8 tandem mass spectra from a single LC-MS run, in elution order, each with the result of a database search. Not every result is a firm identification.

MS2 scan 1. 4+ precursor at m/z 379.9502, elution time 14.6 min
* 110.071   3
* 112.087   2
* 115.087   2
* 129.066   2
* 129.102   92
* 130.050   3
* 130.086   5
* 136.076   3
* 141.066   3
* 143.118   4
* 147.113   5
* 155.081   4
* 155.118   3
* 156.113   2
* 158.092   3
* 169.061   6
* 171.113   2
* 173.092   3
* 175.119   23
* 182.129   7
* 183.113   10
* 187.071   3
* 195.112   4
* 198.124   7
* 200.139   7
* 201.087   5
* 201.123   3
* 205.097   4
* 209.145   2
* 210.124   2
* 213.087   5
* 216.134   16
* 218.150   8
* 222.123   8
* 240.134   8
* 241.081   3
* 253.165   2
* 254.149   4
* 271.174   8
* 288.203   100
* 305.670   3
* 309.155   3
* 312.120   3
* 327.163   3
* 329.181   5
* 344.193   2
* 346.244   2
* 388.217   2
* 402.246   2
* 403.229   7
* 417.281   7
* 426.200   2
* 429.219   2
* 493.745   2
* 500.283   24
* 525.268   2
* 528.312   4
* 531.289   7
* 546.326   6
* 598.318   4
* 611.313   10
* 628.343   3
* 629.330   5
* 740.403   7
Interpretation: MEKGEVSKQPDIR
Conf.: 0.90
Marked peaks:
* 110.071   3 n/a
* 112.087   2 immonium R-NH3
* 115.087   2 n/a
* 129.066   2 n/a
* 129.102   92 n/a
* 130.050   3 n/a
* 130.086   5 n/a
* 136.076   3 n/a
* 141.066   3 n/a
* 143.118   4 n/a
* 147.113   5 n/a
* 155.081   4 n/a
* 155.118   3 n/a
* 156.113   2 n/a
* 158.092   3 y1-NH3
* 169.061   6 n/a
* 171.113   2 n/a
* 173.092   3 n/a
* 175.119   23 y1
* 182.129   7 n/a
* 183.113   10 n/a
* 187.071   3 n/a
* 195.112   4 n/a
* 198.124   7 n/a
* 200.139   7 n/a
* 201.087   5 n/a
* 201.123   3 n/a
* 205.097   4 n/a
* 209.145   2 n/a
* 210.124   2 n/a
* 213.087   5 n/a
* 216.134   16 n/a
* 218.150   8 n/a
* 222.123   8 n/a
* 240.134   8 n/a
* 241.081   3 n/a
* 253.165   2 n/a
* 254.149   4 n/a
* 271.174   8 y2-NH3
* 288.203   100 y2
* 305.670   3 y5-H2O++
* 309.155   3 n/a
* 312.120   3 n/a
* 327.163   3 n/a
* 329.181   5 n/a
* 344.193   2 int SKQ
* 346.244   2 n/a
* 388.217   2 n/a
* 402.246   2 n/a
* 403.229   7 y3
* 417.281   7 n/a
* 426.200   2 n/a
* 429.219   2 n/a
* 493.745   2 n/a
* 500.283   24 y4
* 525.268   2 n/a
* 528.312   4 n/a
* 531.289   7 n/a
* 546.326   6 n/a
* 598.318   4 n/a
* 611.313   10 y5-NH3
* 628.343   3 y5
* 629.330   5 n/a
* 740.403   7 n/a

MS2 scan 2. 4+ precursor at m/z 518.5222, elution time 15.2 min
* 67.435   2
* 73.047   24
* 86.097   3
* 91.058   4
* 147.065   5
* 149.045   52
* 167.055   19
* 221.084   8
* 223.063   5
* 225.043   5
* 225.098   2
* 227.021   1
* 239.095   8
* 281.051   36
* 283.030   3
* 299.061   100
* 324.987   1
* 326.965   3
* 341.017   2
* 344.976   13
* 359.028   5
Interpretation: unknown

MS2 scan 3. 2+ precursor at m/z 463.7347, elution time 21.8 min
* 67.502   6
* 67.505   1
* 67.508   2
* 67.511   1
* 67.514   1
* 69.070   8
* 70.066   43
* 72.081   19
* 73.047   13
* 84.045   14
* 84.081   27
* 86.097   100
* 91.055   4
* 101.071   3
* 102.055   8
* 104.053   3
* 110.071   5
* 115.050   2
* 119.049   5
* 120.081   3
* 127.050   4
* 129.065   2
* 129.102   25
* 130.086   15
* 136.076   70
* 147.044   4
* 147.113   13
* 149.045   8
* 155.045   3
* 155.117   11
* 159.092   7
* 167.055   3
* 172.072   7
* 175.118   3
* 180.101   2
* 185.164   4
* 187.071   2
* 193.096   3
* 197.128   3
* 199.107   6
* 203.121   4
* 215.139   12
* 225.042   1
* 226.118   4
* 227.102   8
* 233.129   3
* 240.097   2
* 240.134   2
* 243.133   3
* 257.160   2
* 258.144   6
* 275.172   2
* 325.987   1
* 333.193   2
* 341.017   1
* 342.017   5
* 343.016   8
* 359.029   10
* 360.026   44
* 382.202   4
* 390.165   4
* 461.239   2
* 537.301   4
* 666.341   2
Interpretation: YPEYVQK
Conf.: 0.75
Marked peaks:
* 67.502   6 n/a
* 67.505   1 n/a
* 67.508   2 n/a
* 67.511   1 n/a
* 67.514   1 n/a
* 69.070   8 n/a
* 70.066   43 immonium P
* 72.081   19 immonium V
* 73.047   13 n/a
* 84.045   14 immonium E-H2O
* 84.081   27 immonium K-NH3
* 86.097   100 n/a
* 91.055   4 n/a
* 101.071   3 immonium Q
* 102.055   8 immonium E
* 104.053   3 n/a
* 110.071   5 n/a
* 115.050   2 n/a
* 119.049   5 n/a
* 120.081   3 n/a
* 127.050   4 n/a
* 129.065   2 n/a
* 129.102   25 y1-H2O
* 130.086   15 y1-NH3
* 136.076   70 immonium Y
* 147.044   4 n/a
* 147.113   13 y1
* 149.045   8 n/a
* 155.045   3 n/a
* 155.117   11 n/a
* 159.092   7 n/a
* 167.055   3 n/a
* 172.072   7 n/a
* 175.118   3 n/a
* 180.101   2 n/a
* 185.164   4 n/a
* 187.071   2 n/a
* 193.096   3 n/a
* 197.128   3 n/a
* 199.107   6 n/a
* 203.121   4 n/a
* 215.139   12 n/a
* 225.042   1 n/a
* 226.118   4 n/a
* 227.102   8 n/a
* 233.129   3 a2
* 240.097   2 n/a
* 240.134   2 n/a
* 243.133   3 n/a
* 257.160   2 y2-H2O
* 258.144   6 y2-NH3
* 275.172   2 y2
* 325.987   1 n/a
* 333.193   2 n/a
* 341.017   1 n/a
* 342.017   5 n/a
* 343.016   8 n/a
* 359.029   10 n/a
* 360.026   44 n/a
* 382.202   4 y6++
* 390.165   4 b3
* 461.239   2 n/a
* 537.301   4 y4
* 666.341   2 y5

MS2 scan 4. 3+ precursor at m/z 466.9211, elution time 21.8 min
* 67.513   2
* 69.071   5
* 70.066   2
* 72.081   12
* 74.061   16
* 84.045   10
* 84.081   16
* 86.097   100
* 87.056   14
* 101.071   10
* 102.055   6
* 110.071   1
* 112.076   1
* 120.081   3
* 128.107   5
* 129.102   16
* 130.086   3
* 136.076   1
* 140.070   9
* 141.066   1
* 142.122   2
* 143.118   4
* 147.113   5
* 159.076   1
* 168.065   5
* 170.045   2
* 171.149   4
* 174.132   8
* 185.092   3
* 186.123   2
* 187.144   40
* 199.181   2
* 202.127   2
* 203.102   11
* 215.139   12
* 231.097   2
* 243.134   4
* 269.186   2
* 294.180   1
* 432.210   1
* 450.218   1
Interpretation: no peptide assigned

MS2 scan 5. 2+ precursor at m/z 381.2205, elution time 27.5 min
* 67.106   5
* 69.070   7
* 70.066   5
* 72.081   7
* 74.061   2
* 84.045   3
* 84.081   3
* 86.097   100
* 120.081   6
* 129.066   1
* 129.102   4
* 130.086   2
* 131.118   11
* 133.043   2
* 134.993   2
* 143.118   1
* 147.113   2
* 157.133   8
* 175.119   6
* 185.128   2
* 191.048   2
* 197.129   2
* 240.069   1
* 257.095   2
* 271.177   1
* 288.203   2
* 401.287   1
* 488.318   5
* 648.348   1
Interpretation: no confident match

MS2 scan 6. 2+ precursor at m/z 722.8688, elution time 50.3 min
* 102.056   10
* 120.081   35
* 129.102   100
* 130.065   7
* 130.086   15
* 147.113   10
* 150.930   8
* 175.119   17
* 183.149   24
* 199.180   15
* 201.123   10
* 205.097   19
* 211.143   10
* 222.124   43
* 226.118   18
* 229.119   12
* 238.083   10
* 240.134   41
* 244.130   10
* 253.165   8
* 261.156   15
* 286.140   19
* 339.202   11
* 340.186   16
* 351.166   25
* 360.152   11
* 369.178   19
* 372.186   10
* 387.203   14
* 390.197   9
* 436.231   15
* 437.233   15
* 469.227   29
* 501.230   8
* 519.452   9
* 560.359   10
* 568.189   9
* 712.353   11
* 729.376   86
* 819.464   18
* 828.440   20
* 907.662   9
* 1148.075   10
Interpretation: [Gln->pyro-Glu]-QKETFVPLEENK
Conf.: 0.99
Marked peaks:
* 102.056   10 immonium E
* 120.081   35 immonium F
* 129.102   100 y1-H2O
* 130.065   7 n/a
* 130.086   15 y1-NH3
* 147.113   10 y1
* 150.930   8 n/a
* 175.119   17 n/a
* 183.149   24 int PL-CO
* 199.180   15 n/a
* 201.123   10 n/a
* 205.097   19 n/a
* 211.143   10 int PL
* 222.124   43 b2-H2O
* 226.118   18 n/a
* 229.119   12 n/a
* 238.083   10 n/a
* 240.134   41 b2
* 244.130   10 y2-NH3
* 253.165   8 n/a
* 261.156   15 y2
* 286.140   19 n/a
* 339.202   11 n/a
* 340.186   16 int PLE
* 351.166   25 b3-H2O
* 360.152   11 n/a
* 369.178   19 b3
* 372.186   10 y3-H2O
* 387.203   14 n/a
* 390.197   9 y3
* 436.231   15 n/a
* 437.233   15 n/a
* 469.227   29 int PLEE
* 501.230   8 y4-H2O
* 519.452   9 n/a
* 560.359   10 n/a
* 568.189   9 n/a
* 712.353   11 y6-NH3
* 729.376   86 y6
* 819.464   18 n/a
* 828.440   20 y7
* 907.662   9 n/a
* 1148.075   10 n/a

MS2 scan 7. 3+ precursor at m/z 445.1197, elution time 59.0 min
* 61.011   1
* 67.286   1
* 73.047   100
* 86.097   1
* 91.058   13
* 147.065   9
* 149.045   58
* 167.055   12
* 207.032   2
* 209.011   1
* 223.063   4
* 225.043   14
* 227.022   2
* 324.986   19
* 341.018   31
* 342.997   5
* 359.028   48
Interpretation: none found

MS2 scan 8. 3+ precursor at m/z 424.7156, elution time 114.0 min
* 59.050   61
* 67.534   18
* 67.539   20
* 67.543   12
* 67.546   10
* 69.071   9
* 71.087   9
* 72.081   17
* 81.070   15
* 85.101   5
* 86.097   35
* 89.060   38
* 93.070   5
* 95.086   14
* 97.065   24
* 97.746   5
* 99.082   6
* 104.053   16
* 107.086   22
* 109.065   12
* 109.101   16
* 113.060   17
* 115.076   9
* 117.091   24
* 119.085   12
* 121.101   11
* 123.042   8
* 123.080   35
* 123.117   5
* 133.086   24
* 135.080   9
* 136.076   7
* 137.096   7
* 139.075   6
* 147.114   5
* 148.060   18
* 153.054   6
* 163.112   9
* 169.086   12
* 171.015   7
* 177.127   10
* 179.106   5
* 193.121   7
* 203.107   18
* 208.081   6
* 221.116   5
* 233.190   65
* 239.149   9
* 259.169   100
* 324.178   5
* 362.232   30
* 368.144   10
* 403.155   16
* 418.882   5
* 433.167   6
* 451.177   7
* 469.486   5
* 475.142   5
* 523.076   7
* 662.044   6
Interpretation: none found

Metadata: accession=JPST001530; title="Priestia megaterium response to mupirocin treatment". Organism of origin: Priestia megaterium NBRC 15308 = ATCC 14581. Recorded for this sample: strain: NBRC 15308 (ATCC 14581). Digestion enzyme: trypsin. MS/MS acquired on Q Exactive.